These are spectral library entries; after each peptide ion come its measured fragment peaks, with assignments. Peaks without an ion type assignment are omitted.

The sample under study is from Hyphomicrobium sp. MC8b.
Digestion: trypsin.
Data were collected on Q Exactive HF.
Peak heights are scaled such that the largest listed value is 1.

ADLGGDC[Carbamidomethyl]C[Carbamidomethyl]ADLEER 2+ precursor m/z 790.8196
133.043 | 0.25 "immonium C(cam)"
175.119 | 0.72 "y1"
187.071 | 0.23 "b2"
201.124 | 0.37 "int. DL-CO"
229.117 | 0.46 "int. DL"
304.160 | 0.89 "y2"
433.204 | 0.24 "y3"
546.287 | 1.00 "y4"
661.315 | 0.69 "y5"
732.349 | 0.74 "y6"
892.378 | 0.82 "y7"
1052.405 | 0.69 "y8"
1167.431 | 0.28 "y9"
1224.455 | 0.62 "y10"
1281.479 | 0.99 "y11"
How sure: 99%

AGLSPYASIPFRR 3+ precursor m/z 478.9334
101.071 | 0.18 "a2"
112.087 | 0.15 "immonium R-NH3"
120.081 | 0.29 "immonium F"
129.066 | 0.24 "b2"
136.076 | 0.57 "immonium Y"
143.118 | 0.31 "int. GL-CO"
157.097 | 0.27 "int. SP-CO"
158.092 | 0.06 "y1-NH3"
159.077 | 0.08 "int. AS"
171.112 | 0.07 "int. GL"
173.128 | 0.16 "int. LS-CO"
175.119 | 1.00 "y1"
183.112 | 0.14 "int. LS-H2O"
185.092 | 0.21 "int. SP"
201.123 | 0.25 "int. LS"
233.128 | 0.77 "int. PY-CO"
235.107 | 0.08 "int. YA"
240.133 | 0.06 "int. GLS-H2O"
242.149 | 0.19 "b3"
258.143 | 0.18 "int. GLS"
261.123 | 0.37 "int. PY"
288.174 | 0.07 "y4²⁺"
322.139 | 0.08 "int. YAS"
330.144 | 0.08 "int. SPY-H2O"
332.160 | 0.22 "int. PYA"
348.154 | 0.07 "int. SPY"
401.230 | 0.12 "int. PFR"
419.190 | 0.18 "int. SPYA"
423.751 | 0.37 "y7²⁺"
505.283 | 0.43 "y8²⁺"
553.809 | 0.75 "y9²⁺"
558.310 | 0.46 "y4-NH3"
575.338 | 0.51 "y4"
597.325 | 0.41 "y10²⁺"
682.375 | 0.16 "y12²⁺"
758.429 | 0.17 "y6-NH3"
775.454 | 0.15 "y6"
829.472 | 0.30 "y7-NH3"
846.486 | 0.14 "y7"
992.527 | 0.17 "y8-NH3"
1009.544 | 0.14 "y8"
How sure: 99%